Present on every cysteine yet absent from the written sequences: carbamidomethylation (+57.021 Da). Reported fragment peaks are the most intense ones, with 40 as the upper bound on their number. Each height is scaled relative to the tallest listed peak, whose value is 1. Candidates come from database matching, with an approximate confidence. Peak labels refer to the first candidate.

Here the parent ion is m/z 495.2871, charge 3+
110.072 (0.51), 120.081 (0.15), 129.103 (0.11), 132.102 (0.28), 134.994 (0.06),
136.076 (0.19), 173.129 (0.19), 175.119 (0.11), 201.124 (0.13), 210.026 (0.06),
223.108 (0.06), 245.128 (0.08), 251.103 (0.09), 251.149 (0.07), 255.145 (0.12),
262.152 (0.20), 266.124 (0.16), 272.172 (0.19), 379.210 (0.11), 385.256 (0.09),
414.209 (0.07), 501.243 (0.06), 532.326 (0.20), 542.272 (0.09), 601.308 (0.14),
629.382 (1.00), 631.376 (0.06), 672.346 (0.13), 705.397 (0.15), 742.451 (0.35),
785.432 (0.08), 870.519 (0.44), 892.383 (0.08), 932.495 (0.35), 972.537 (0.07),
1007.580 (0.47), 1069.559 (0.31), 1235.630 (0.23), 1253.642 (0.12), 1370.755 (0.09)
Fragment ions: y5 = 629.382 | immonium H = 110.072 | y8 = 1007.580 | y7 = 870.519 | y4 = 532.326 | y2 = 272.172 | a2 = 173.129 | immonium Y = 136.076 | HQ internal = 266.124 | immonium F = 120.081 | b2 = 201.124 | y2-NH3 = 255.145 | y1 = 175.119 | IHQ internal = 379.210 | y3 = 385.256 | y11 = 1370.755 | SY internal = 251.103 | YIHQ internal = 542.272 | PF internal = 245.128 | IH internal = 251.149 | SY-CO internal = 223.108 | SYIH internal = 501.243
ID: LSYIHQLPFIPR 0.99
Share of listed intensity explained: 62%
Backbone bonds with an ion: 9 of 11
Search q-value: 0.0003
Organism: Saccharomyces cerevisiae
Measured neutral mass: 1482.839 Da

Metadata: Species in the dataset: Chlamydomonas reinhardtii and Saccharomyces cerevisiae. Sample details: material: cell lysate; medium: full medium with 2% glucose; extract: GFP-Trap co-immunoprecipitation, on-bead tryptic digest. The protease used was trypsin. Instrument for these spectra: Q Exactive HF. Processing: isotope clusters collapsed and converted to charge 1; other peaks left as measured.